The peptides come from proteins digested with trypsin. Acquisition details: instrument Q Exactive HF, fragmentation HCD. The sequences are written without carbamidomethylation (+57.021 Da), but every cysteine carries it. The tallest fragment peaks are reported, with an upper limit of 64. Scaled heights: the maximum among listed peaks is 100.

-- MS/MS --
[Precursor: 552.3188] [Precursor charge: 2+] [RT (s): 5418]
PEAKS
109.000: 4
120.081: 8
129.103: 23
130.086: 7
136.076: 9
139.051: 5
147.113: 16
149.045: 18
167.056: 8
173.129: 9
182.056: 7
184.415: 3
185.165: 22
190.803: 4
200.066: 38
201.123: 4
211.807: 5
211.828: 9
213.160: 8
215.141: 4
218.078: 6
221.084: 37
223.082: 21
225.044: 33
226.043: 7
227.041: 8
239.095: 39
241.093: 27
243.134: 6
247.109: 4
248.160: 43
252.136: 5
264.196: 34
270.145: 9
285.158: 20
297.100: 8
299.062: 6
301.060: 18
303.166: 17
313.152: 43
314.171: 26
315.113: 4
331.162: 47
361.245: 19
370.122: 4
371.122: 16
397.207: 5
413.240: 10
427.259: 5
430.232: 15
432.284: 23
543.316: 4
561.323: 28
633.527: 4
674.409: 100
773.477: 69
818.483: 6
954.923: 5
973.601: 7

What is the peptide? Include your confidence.
[+43.0058]-SSLVLEAITK
Probability correct: 0.90
Other possibilities: n/a

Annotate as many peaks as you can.
129.103,y1-H2O
130.086,y1-NH3
147.113,y1
173.129,SL-CO internal
185.165,LV-CO internal
200.066,b2-H2O
201.123,SL internal
213.160,LV internal
215.141,IT internal
218.078,b2
243.134,LE internal
248.160,y2
303.166,a3
313.152,b3-H2O
314.171,LEA internal
331.162,b3
361.245,y3
413.240,VLEA internal
430.232,b4
432.284,y4
543.316,b5
561.323,y5
674.409,y6
773.477,y7
973.601,y9

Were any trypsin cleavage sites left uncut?
It has none.

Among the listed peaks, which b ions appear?
b2, b3, b4 and b5.

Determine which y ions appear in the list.
y1, y2, y3, y4, y5, y6, y7 and y9.